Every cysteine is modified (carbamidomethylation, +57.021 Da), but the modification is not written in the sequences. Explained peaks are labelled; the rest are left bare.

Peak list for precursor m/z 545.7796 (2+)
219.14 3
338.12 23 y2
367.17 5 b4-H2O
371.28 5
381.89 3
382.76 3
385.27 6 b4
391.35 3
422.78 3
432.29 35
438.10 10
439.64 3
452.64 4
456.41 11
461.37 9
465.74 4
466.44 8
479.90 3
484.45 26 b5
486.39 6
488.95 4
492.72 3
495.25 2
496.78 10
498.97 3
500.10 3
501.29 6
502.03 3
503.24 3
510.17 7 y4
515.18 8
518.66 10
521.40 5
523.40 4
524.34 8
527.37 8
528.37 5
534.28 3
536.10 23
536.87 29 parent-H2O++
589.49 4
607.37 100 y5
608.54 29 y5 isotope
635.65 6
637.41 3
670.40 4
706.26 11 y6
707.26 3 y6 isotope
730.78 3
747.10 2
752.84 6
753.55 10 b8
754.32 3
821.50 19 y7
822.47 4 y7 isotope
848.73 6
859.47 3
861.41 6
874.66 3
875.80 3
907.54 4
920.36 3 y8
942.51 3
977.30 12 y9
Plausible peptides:
1. IGVDVPGDYR - 99%
Modified residues: none
Molecular formula: C48H75N13O16
Calculated mass: 1089.5455 Da
Bond coverage: 7 of 9
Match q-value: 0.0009
From protein: 1,4-alpha-glucan-branching enzyme (M408DRAFT_77107, A0A0C3AGF4)
Location: 623-632
Neutral mass: 1089.545 Da

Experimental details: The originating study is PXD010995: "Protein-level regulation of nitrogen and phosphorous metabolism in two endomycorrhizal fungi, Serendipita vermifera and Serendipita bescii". The biological source of the sample is Serendipita vermifera MAFF 305830. Sample details: method: 2D LC-MS/MS, LTQ Orbitrap. Proteolytic enzyme: trypsin. Low-resolution MS/MS; allow 0.5 m/z on fragment masses.